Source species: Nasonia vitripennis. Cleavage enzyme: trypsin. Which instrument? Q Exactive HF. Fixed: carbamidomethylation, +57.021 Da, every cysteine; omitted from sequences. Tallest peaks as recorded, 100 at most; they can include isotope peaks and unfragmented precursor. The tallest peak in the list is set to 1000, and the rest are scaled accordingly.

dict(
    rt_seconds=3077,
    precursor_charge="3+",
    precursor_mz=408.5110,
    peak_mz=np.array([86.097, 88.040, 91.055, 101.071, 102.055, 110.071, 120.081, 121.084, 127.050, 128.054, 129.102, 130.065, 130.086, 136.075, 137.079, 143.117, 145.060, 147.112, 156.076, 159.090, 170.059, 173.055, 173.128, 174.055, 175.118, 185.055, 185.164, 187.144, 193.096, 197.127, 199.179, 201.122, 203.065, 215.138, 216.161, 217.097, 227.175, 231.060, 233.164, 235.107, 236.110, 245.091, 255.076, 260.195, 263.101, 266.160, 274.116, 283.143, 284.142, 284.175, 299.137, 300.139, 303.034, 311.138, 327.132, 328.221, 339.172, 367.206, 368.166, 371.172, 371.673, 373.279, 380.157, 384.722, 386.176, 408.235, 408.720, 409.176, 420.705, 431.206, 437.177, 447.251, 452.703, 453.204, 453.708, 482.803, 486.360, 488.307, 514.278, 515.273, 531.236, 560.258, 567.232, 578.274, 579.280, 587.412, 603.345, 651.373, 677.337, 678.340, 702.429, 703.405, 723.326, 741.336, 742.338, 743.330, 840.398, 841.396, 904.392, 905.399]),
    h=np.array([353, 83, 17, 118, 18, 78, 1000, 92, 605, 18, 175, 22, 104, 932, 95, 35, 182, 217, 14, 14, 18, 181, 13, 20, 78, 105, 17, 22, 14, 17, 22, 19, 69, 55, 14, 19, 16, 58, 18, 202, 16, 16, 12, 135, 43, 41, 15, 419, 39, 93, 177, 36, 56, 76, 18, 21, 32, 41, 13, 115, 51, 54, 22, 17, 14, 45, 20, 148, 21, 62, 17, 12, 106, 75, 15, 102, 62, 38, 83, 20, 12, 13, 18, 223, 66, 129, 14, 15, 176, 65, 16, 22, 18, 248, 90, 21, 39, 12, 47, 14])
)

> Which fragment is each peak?
147.112 = y1+ +K, 431.206 = y3+ +M[+15.9949]H, 578.274 = y4+ +F, 741.336 = y5+ +Y, 371.172 = y5++, 904.392 = y6+ +Y, 452.703 = y6++, 173.055 = b2+ +GD, 129.102 = y1-H2O+, 130.086 = y1-NH3+, 266.160 = y2-H2O+, 367.206 = y3-CH4SO+, 514.278 = y4-CH4SO+, 677.337 = y5-CH4SO+, 339.172 = y5-CH4SO++, 840.398 = y6-CH4SO+, 420.705 = y6-CH4SO++, 145.060 = a2+, 235.107 = DF-CO internal, 263.101 = DF internal, 283.143 = FY-CO internal, 299.137 = YY-CO internal, 311.138 = FY internal, 327.132 = YY internal, 88.040 = imm D, 110.071 = imm H, 120.081 = imm F, 136.075 = imm Y, 121.084 = imm F 13C, 137.079 = imm Y 13C, 236.110 = DF-CO internal 13C, 300.139 = YY-CO internal 13C, 371.673 = y5++ 13C, 453.204 = y6++ 13C, 453.708 = y6++ 13C2, 579.280 = y4+ 13C, 678.340 = y5-CH4SO+ 13C, 742.338 = y5+ 13C, 841.396 = y6-CH4SO+ 13C, 905.399 = y6+ 13C

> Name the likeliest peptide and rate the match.
GDFYYFM[+15.9949]HK
ID confidence: 99%
Could also be: none in contention

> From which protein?
Uncharacterized protein (100118531, A0A7M6UVR8), residues 268 to 276 (not unique: other genes encoding it, 1).

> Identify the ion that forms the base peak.
The peak at m/z 120.081 is the ion imm F, which here means the immonium ion of phenylalanine.

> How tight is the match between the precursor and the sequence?
Theoretical m/z 408.5112; mass error -0.5 ppm.